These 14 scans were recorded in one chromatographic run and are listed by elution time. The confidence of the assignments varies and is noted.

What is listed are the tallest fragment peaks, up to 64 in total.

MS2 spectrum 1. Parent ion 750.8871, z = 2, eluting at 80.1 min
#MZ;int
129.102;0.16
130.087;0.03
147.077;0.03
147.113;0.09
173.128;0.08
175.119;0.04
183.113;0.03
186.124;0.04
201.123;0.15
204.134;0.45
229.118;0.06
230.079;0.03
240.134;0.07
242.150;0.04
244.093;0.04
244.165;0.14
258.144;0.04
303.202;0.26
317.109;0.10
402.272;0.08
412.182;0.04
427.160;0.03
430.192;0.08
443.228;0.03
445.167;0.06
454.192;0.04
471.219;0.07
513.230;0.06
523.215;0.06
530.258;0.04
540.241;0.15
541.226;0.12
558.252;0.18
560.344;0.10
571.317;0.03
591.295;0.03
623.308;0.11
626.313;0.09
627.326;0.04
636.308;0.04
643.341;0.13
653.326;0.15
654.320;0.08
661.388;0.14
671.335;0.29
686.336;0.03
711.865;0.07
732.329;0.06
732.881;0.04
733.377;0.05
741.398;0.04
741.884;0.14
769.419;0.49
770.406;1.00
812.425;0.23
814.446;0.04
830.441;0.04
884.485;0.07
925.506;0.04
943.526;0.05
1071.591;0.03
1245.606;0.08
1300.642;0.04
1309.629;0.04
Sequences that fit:
1. DLEEKAEIQQAPK via the M+2 peak [0.45]
Neutral mass: 1499.760 Da (M+2 peak)
Peak identities:
- y1-H2O, 129.102
- a2, 201.123
- y2, 244.165
- y1, 147.113
- y8, 884.485
- b2, 229.118
- y11-NH3++, 627.326
- b6, 686.336
- y5, 571.317
- y1-NH3, 130.087

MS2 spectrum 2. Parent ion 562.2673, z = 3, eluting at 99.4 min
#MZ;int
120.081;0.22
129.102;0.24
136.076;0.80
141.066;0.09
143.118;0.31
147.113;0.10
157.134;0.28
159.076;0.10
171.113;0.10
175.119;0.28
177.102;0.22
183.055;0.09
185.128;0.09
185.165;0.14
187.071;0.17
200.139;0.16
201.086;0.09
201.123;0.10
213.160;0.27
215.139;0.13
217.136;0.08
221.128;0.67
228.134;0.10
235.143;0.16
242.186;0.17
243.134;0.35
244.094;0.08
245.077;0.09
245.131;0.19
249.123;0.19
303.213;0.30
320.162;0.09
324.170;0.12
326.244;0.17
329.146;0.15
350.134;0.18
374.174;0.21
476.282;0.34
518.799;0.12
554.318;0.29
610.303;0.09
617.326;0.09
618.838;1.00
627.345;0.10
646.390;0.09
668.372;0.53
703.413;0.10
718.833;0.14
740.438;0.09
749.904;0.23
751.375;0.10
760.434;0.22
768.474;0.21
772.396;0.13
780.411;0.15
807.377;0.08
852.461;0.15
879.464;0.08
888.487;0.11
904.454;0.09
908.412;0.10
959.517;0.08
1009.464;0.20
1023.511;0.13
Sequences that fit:
1. TFAEQVTTEEMN(deam)KR [0.75]
Neutral mass: 1683.780 Da
Peak identities:
- a2, 221.128
- y2, 303.213
- y1, 175.119
- Imm-F, 120.081
- y8, 1009.464
- b2, 249.123
- y12++, 718.833
- y7, 908.412
- b3, 320.162
- y6, 807.377

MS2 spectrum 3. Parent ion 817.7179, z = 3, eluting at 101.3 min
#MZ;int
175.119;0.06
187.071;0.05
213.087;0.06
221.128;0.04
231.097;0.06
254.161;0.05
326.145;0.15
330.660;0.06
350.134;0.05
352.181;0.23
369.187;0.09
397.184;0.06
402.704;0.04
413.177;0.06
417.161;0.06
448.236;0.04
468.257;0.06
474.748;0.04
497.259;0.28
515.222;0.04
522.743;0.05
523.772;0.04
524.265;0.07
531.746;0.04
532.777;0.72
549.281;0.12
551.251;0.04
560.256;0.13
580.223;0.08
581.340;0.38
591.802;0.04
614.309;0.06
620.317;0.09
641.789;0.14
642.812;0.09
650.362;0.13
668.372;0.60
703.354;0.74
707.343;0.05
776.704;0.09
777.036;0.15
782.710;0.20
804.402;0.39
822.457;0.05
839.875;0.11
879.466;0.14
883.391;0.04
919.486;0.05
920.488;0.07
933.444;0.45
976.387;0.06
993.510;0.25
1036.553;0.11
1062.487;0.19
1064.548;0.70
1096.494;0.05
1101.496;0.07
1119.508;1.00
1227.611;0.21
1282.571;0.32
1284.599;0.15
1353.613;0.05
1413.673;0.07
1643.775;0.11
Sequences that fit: unidentified
Neutral mass: 2450.132 Da

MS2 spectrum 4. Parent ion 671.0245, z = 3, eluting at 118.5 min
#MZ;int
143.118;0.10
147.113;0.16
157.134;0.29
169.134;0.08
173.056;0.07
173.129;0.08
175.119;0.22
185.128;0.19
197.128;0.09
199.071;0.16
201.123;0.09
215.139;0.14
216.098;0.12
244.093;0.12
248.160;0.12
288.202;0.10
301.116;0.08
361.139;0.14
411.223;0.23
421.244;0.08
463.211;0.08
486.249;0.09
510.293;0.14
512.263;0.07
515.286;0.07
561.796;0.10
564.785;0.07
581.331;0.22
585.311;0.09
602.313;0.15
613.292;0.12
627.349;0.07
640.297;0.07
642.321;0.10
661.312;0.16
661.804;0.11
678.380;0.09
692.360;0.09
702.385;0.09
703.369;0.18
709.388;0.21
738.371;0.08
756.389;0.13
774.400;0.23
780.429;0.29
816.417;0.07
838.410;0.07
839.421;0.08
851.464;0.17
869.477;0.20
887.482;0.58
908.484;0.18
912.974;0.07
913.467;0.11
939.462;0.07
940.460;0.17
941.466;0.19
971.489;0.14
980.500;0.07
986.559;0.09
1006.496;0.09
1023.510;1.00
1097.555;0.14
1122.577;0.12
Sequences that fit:
1. ALTSKADSLVN(deam)GAAQAVYTK via the M+2 peak [0.90]
PTMs: deamidation on N11
Bonds covered: 13 of 19
Neutral mass: 2010.052 Da (M+2 peak)
Peak identities:
- y10, 1023.510
- b9, 887.482
- y7, 780.429
- a2, 157.134
- y3, 411.223
- b8, 774.400
- y5, 581.331
- y6, 709.388
- b9-H2O, 869.477
- b2, 185.128
- y9, 908.484
- y8, 851.464
- y1, 147.113
- y4, 510.293
- int LT, 215.139
- b8-H2O, 756.389
- y11, 1122.577
- int N(deam)GA, 244.093
- y2, 248.160
- y11++, 561.796
- b14-NH3++, 642.321
- y10-NH3, 1006.496
- b10, 986.559
- int LT-H2O, 197.128
- int SL, 201.123
- y6-NH3, 692.360
- int SL-CO, 173.129
- y18++, 912.974
- int N(deam)G, 173.056
- y10++, 512.263

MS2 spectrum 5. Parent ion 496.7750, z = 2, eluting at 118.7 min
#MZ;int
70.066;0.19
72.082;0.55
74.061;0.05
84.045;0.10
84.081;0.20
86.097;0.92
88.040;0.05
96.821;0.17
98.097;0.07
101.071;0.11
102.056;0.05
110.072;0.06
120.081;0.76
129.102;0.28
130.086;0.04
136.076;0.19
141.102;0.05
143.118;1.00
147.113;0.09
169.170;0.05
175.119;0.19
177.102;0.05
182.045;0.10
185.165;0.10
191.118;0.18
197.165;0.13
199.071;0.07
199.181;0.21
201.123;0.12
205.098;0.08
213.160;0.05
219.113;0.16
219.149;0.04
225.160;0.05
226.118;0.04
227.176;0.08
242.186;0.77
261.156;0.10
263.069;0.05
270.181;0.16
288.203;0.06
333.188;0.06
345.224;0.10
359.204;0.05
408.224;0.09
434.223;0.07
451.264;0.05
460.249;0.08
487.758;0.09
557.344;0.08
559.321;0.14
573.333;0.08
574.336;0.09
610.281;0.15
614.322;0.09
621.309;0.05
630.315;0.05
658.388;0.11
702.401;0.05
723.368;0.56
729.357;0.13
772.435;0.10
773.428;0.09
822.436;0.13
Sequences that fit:
1. FAAQLDGLR via the M+2 peak [0.85]
PTMs: none
Bonds covered: 6 of 8
Neutral mass: 991.535 Da (M+2 peak)
Peak identities:
- Imm-L/I, 86.097
- Imm-F, 120.081
- y1, 175.119
- a2, 191.118
- b2, 219.113
- Imm-Q, 101.071
- y7, 772.435
- y3, 345.224
- Imm-Q-NH3, 84.045
- y5 isotope, 574.336
- y4, 460.249
- y5, 573.333
- y2, 288.203
- Imm-D, 88.040

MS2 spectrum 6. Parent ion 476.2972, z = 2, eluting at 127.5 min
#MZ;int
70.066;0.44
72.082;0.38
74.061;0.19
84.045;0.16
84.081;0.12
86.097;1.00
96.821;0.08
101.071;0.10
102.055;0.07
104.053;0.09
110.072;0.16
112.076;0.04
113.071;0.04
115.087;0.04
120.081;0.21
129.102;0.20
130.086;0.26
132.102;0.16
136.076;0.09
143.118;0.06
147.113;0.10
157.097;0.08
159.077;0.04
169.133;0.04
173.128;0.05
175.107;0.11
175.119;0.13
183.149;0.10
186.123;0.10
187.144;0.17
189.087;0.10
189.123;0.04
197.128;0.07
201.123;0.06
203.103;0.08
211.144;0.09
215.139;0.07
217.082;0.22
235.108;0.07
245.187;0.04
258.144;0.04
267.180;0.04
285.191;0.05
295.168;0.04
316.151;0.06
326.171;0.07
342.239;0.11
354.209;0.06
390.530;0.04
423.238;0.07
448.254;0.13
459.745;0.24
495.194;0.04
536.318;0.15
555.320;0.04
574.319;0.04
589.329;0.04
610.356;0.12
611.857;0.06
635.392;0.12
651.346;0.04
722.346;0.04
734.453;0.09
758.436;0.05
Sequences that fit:
1. GKVPVEPLL [0.45]
Neutral mass: 950.580 Da
Peak identities:
- Imm-L/I, 86.097
- Imm-P, 70.066
- Imm-V, 72.082
- Imm-E-H2O, 84.045
- y1, 132.102
- Imm-K-NH3, 84.081
- b6, 610.356
- y3, 342.239
- b2, 186.123
- int PVE, 326.171
- Imm-E, 102.055
- b7++, 354.209
- b3, 285.191
- b3-H2O, 267.180
- y2, 245.187

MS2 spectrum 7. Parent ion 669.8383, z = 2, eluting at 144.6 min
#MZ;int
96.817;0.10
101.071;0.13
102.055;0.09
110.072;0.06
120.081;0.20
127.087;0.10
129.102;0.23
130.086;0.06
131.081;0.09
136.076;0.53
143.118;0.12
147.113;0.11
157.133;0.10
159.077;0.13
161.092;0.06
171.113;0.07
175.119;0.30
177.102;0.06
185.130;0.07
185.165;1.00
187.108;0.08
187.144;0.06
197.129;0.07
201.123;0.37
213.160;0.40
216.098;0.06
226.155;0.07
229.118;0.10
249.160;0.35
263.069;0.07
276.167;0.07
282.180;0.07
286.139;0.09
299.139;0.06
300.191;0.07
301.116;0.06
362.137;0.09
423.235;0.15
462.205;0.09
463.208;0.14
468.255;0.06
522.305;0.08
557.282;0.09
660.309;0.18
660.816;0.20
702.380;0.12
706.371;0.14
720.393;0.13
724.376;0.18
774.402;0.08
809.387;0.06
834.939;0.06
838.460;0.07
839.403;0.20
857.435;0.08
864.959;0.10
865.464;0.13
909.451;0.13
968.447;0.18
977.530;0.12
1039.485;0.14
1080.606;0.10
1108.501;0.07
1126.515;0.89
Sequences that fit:
1. LVSAEDW(ox)VFTR [0.90]
PTMs: oxidation on W7
Precursor mass error: +0.4 ppm
Bonds covered: 9 of 10
Neutral mass: 1337.662 Da
Peak identities:
- a2, 185.165
- y9, 1126.515
- b2, 213.160
- y1, 175.119
- Imm-F, 120.081
- y6, 839.403
- y7, 968.447
- y5, 724.376
- y3, 423.235
- y5-H2O, 706.371
- y8, 1039.485
- int SA, 159.077
- Imm-E, 102.055
- int SA-CO, 131.081
- int VS, 187.108
- y4, 522.305
- b3, 300.191
- y9-H2O, 1108.501
- y2, 276.167
- b3-H2O, 282.180

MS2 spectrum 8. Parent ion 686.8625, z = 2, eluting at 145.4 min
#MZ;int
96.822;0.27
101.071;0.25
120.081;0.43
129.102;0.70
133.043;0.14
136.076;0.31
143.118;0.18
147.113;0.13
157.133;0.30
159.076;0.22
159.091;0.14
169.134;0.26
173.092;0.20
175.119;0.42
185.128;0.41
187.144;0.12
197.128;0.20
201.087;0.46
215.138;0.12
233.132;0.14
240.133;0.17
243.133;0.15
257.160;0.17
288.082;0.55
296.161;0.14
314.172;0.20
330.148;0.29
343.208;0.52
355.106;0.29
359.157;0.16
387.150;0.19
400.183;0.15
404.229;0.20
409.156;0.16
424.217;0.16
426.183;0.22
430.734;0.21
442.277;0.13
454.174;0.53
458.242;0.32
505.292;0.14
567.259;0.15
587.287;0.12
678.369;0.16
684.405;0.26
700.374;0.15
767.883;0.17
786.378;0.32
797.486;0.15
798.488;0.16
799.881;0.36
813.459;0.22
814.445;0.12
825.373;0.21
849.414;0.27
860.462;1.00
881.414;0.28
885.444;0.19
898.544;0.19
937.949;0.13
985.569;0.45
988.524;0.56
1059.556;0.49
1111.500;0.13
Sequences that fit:
1. N(deam)GDVSTLELVPAR via the M+1 peak [0.85]
PTMs: deamidation on N1
Bonds covered: 8 of 12
Neutral mass: 1371.710 Da (M+1 peak)
Peak identities:
- b3, 288.082
- y3, 343.208
- y9, 985.569
- y1, 175.119
- y6, 684.405
- y8, 898.544
- b4, 387.150
- y7 isotope, 798.488
- a4, 359.157
- y7, 797.486
- y4, 442.277

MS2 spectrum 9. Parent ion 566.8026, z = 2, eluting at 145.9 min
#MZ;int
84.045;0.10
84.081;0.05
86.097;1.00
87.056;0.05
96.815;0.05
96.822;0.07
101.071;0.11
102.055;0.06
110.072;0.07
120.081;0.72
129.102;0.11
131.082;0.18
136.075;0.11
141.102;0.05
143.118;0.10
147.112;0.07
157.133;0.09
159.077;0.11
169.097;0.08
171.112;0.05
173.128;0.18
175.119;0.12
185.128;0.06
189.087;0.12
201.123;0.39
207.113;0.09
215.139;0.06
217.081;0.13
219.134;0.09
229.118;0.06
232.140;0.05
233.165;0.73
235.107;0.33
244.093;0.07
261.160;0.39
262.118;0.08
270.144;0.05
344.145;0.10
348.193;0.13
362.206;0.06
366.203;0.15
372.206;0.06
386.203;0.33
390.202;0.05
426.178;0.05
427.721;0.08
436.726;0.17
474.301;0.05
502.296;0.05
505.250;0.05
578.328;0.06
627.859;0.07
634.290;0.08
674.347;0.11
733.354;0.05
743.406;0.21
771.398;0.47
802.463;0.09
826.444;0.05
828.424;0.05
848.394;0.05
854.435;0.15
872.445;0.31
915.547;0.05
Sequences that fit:
1. FITPGDLS(fo)VR [0.85]
PTMs: formylation on S8
Precursor mass error: -1.6 ppm
Bonds covered: 5 of 9
Neutral mass: 1131.591 Da
Peak identities:
- Imm-L/I, 86.097
- a2, 233.165
- Imm-F, 120.081
- y7, 771.398
- int DL-CO, 201.123
- b2, 261.160
- y7++, 386.203
- y8, 872.445
- y8++, 436.726
- y8-H2O, 854.435
- y1, 175.119
- y6, 674.347
- int DLS(fo), 344.145
- y8-H2O++, 427.721
- b3, 362.206
- int DL, 229.118
- int IT, 215.139
- y4, 502.296

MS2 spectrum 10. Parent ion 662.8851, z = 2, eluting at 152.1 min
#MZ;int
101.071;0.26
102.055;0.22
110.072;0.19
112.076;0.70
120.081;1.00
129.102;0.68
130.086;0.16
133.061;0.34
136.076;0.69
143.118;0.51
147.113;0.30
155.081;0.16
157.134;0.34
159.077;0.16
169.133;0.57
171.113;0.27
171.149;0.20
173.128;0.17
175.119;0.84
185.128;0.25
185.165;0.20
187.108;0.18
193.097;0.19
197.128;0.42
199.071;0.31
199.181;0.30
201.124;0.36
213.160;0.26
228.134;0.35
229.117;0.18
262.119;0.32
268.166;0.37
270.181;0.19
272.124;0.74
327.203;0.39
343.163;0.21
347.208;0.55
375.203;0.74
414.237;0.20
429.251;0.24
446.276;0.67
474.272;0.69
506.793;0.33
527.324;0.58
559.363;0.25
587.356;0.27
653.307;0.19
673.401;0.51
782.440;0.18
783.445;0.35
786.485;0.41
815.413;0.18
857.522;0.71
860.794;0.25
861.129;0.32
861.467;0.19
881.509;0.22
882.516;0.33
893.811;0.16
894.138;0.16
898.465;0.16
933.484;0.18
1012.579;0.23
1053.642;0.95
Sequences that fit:
1. DK(fo)PVALSIVQAR [0.30]
2. (fo)-DKPVALSIVQAR [0.05]
The peaks do not settle the modification site.
Neutral mass: 1323.756 Da
Peak identities, assuming the first:
- y10, 1053.642
- y1, 175.119
- b2, 272.124
- y8, 857.522
- y10++, 527.324
- y6, 673.401
- y7, 786.485
- int PVA, 268.166
- Imm-Q, 101.071

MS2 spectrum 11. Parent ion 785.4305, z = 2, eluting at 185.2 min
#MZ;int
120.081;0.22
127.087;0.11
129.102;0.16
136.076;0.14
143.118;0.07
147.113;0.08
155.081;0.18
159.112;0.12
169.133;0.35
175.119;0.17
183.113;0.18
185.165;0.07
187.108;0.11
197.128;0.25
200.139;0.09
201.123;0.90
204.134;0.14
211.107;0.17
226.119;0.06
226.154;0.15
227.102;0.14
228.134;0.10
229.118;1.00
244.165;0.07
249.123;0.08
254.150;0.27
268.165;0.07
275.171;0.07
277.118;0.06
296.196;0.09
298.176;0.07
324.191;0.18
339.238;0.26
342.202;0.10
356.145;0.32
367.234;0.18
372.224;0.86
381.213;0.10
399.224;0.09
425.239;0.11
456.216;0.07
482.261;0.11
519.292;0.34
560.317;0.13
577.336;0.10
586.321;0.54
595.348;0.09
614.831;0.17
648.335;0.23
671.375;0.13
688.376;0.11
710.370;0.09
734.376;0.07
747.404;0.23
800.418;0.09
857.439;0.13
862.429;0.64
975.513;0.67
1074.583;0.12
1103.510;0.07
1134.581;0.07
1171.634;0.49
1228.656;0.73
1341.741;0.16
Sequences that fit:
1. Q(deam)VIGPVLDVEFPAGK [0.99]
PTMs: deamidation on Q1
Precursor mass error: +0.9 ppm
Bonds covered: 13 of 14
Neutral mass: 1568.846 Da
Peak identities:
- b2, 229.118
- a2, 201.123
- y4, 372.224
- y12, 1228.656
- y9, 975.513
- y8, 862.429
- y11++, 586.321
- y11, 1171.634
- int PV-CO, 169.133
- y5, 519.292
- int GPV, 254.150
- int PV, 197.128
- y6, 648.335
- y7, 747.404
- Imm-F, 120.081
- int VIGP, 367.234
- int GP, 155.081
- b3-H2O, 324.191
- b2-H2O, 211.107
- y12++, 614.831
- y1-H2O, 129.102
- y13, 1341.741
- y2, 204.134
- y13++, 671.375
- y10, 1074.583
- y2-NH3, 187.108
- int PVLD, 425.239
- int GP-CO, 127.087
- b3, 342.202
- b4-H2O, 381.213
- b6-H2O, 577.336
- b4, 399.224
- b6, 595.348
- y1, 147.113
- int EF-CO, 249.123
- int IGP, 268.165
- y3, 275.171
- int PAG, 226.119
- int EF, 277.118

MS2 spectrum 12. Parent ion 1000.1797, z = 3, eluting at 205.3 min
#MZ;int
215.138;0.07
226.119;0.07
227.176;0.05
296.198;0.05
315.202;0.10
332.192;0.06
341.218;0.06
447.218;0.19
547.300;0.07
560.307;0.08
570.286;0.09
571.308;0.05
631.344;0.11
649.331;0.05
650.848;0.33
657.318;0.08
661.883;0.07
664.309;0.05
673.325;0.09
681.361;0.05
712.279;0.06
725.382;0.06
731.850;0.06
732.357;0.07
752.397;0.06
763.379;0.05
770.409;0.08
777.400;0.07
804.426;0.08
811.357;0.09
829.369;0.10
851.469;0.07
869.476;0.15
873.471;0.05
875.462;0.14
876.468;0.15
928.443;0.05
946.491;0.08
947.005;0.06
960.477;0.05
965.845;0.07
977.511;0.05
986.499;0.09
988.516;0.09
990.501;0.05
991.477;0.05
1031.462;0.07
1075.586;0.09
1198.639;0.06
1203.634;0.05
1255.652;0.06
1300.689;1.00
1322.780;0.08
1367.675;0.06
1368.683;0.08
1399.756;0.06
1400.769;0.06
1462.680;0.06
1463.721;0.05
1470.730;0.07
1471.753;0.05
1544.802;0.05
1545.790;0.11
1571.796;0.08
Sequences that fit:
1. AQLDAASLVGGAGDAATEVPGASLAEVNFPAK via the M+1 peak [0.90]
PTMs: none
Bonds covered: 12 of 31
Neutral mass: 2997.517 Da (M+1 peak)
Peak identities:
- y13, 1300.689
- y13++, 650.848
- b9, 869.476
- y8 isotope, 876.468
- y8, 875.462
- y3, 315.202
- b6, 570.286
- y10, 1075.586
- b8, 770.409
- b16, 1368.683
- y7, 804.426
- b7, 657.318
- int PGA, 226.119
- b9-H2O, 851.469
- b8-H2O, 752.397
- y14 isotope, 1400.769
- y14, 1399.756
- y12, 1203.634

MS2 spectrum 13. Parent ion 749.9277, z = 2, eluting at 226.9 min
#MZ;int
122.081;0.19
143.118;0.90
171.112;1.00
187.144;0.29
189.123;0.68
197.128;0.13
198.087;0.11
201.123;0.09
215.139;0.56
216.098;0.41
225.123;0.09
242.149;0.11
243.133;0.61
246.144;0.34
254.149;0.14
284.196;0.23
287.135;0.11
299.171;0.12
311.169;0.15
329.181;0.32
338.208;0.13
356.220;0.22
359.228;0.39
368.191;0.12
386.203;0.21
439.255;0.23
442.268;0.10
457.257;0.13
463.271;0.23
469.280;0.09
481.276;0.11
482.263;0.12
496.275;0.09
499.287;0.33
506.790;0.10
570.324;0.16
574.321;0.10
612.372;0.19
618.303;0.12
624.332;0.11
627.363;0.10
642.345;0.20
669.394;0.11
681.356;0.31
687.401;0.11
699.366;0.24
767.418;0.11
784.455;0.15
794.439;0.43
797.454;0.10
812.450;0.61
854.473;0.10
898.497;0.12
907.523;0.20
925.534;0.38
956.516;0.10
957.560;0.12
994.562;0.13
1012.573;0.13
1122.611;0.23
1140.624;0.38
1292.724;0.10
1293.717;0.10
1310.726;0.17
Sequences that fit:
1. ELLTGQGILSQIGLG [0.99]
PTMs: none
Precursor mass error: +0.4 ppm
Bonds covered: 10 of 14
Neutral mass: 1497.841 Da
Peak identities:
- y2-H2O, 171.112
- y2, 189.123
- b8, 812.450
- b2, 243.133
- a2, 215.139
- b8-H2O, 794.439
- int SQ, 216.098
- y4, 359.228
- b11, 1140.624
- b9, 925.534
- y3, 246.144
- int LSQ, 329.181
- b7-H2O, 681.356
- b7, 699.366
- b4-H2O, 439.255
- int GIL, 284.196
- b11-H2O, 1122.611
- b3, 356.220
- int SQIG, 386.203
- b6, 642.345
- b9-H2O, 907.523
- b13, 1310.726
- int LSQ-H2O, 311.169
- a8, 784.455
- b3-H2O, 338.208
- b10-H2O, 994.562
- b10, 1012.573
- int QGI, 299.171
- int QI, 242.149
- int TGQ, 287.135
- int SQ-H2O, 198.087
- y7, 687.401
- b6-H2O, 624.332
- y7-H2O, 669.394
- b13-H2O isotope, 1293.717
- y6, 574.321
- int ILSQ, 442.268
- b13-H2O, 1292.724
- b2-H2O, 225.123
- b5-H2O, 496.275
- int LS, 201.123

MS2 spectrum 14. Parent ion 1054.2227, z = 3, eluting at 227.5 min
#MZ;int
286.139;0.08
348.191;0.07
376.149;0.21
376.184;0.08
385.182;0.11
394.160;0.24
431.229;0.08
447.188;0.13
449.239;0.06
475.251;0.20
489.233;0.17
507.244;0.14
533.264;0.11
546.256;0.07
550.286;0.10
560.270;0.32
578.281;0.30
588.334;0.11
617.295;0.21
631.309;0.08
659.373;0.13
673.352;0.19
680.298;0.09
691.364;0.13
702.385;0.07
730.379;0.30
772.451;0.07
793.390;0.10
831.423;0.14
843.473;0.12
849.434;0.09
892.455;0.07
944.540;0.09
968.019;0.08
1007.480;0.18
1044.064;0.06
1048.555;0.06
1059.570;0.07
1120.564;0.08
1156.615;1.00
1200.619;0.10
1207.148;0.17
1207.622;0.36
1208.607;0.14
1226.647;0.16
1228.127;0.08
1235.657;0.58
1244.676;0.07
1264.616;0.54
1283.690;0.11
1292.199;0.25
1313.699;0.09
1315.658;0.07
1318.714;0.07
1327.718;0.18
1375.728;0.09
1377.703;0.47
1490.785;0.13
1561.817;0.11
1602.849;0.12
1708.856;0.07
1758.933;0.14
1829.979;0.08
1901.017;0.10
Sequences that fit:
1. ETYLALGTPGASVAAGVNLMK(cam)DTALAIVNDK [0.85]
PTMs: carbamidomethylation on K21
Precursor mass error: -0.7 ppm
Bonds covered: 20 of 30
Neutral mass: 3159.646 Da
Peak identities:
- y23++, 1156.615
- y25++, 1235.657
- b5-H2O, 560.270
- b7-H2O, 730.379
- b5, 578.281
- y26++, 1292.199
- b3, 394.160
- b3-H2O, 376.149
- y4, 475.251
- b6-H2O, 673.352
- y27++, 1327.718
- b4-H2O, 489.233
- y24++, 1207.148
- y25-H2O++, 1226.647
- b8-H2O, 831.423
- y16, 1758.933
- b4, 507.244
- y6, 659.373
- b6, 691.364
- y14, 1602.849
- y5, 588.334
- y26-NH3++, 1283.690
- y18, 1901.017
- a5, 550.286
- y12, 1375.728
- b8, 849.434
- y9, 944.540
- y17, 1829.979
- y3, 376.184
- int YLA, 348.191
- y10, 1059.570
- y11, 1244.676
- y7, 772.451
- y27-H2O++, 1318.714
- prec-NH3+++, 1048.555
- y20++, 1044.064
- int TYLA, 449.239

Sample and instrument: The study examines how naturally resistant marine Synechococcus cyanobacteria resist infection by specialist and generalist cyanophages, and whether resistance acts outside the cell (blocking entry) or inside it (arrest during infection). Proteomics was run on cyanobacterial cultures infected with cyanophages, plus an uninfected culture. Recorded for this sample: organism: Synechococcus; treatment: uninfected. Protease used: trypsin. MS/MS on Q Exactive, fragmentation by HCD.